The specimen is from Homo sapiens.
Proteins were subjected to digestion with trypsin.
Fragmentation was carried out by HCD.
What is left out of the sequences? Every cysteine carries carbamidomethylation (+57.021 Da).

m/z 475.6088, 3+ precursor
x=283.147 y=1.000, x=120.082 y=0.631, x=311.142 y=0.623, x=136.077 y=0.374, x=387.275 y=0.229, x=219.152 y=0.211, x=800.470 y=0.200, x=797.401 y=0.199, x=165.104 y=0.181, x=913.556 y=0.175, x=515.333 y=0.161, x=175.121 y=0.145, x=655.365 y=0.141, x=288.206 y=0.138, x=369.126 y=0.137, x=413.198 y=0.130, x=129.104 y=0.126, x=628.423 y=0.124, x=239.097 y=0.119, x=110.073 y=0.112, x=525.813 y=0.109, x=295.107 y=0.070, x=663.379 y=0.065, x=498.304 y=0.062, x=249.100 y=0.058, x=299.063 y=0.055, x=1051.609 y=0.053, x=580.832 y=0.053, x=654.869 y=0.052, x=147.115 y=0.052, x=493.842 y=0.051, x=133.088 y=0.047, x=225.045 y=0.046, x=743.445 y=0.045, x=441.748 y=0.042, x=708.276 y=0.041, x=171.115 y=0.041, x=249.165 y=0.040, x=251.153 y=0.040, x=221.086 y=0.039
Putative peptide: VFQHLGN(+0.98)LQVLR
Conf.: very strong
Other candidates: n/a
Modified residues: deamidation on N7
Chemical formula: C65H105N19O17
Precursor error: +7.7 ppm
Intensity explained: 46%
Cleavages seen: 10 of 11
Protein: Leucine-rich repeat-containing protein 15 (LRRC15, Q8TF66)
Protein positions: 192-203
Taxon: Homo sapiens
Precursor neutral mass: 1423.805 Da
Order taken from the database: F2-Q3
Peak identities: {"immonium H": 110.073, "immonium F": 120.082, "LG internal": 171.115, "y1": 175.121, "a2": 219.152, "HL internal": 251.153, "y2": 288.206, "y3": 387.275, "FQH internal": 413.198, "y4-NH3": 498.304, "y4": 515.333, "y9^2": 525.813, "y5": 628.423, "y11-NH3^2": 654.869, "y11^2": 663.379, "y6": 743.445, "b7": 797.401, "y7": 800.470, "y8": 913.556}